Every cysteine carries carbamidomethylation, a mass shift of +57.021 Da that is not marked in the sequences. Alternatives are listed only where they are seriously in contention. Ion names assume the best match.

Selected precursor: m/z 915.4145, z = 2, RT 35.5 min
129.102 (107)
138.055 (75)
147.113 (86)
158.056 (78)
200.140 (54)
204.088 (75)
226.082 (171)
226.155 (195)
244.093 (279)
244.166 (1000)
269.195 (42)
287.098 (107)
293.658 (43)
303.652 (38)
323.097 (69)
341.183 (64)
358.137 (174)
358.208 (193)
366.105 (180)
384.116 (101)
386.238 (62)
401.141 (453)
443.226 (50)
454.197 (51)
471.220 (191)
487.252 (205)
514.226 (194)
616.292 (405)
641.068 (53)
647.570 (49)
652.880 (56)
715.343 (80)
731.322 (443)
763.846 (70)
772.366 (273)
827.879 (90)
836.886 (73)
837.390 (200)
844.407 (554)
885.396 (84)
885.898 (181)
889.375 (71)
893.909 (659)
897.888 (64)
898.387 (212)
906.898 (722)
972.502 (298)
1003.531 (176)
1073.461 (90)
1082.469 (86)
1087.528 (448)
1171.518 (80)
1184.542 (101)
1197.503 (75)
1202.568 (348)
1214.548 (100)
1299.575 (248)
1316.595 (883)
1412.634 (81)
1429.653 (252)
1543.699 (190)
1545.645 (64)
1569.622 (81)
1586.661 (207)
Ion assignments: y1 +K (147.113), y2 +P (244.166), y3 +N (358.208), y4 +E (487.252), y5 +E (616.292), y6 +D (731.322), y7 +L (844.407), y8 +K (972.502), y9 +D (1087.528), y11 +ND (1316.595), y12^2 +L (715.343), y13^2 +N (772.366), y14^2 +E (836.886), b1 +(carb)-N (158.056), b2 +E (287.098), b3 +N (401.141), b4 +L (514.226), b13 (1586.661), y1-18 (129.102), y2-18 (226.155), y3-17 (341.183), y10-18 (1184.542), y11-17 (1299.575), y13-17^2 (763.846), y14-18^2 (827.879), b3-17 (384.116), b9-17 (1082.469), b10-17 (1197.503), b13-17 (1569.622), p-17^2 (906.898), internal-EN-18 (226.082), internal-EN (244.093), internal-ENLN (471.220)
Candidates:
1. (carb)-NENLNDDKLDEENPK (confident)
Theoretical neutral mass: 1828.8075 Da
Precursor mass error: +3.8 ppm
Bond coverage: 13 of 14
Protein: AT-rich interactive domain-containing protein 4A (ARID4A, P29374)
Precursor neutral mass: 1828.814 Da

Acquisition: Organism: Homo sapiens. Sample details: strain: U2OS; treatment: hydroxyurea; time: 24 h; extract: His10-SUMO-2 conjugate purification (denaturing). Proteins were proteolysed with trypsin. MS2 fragmentation method: HCD.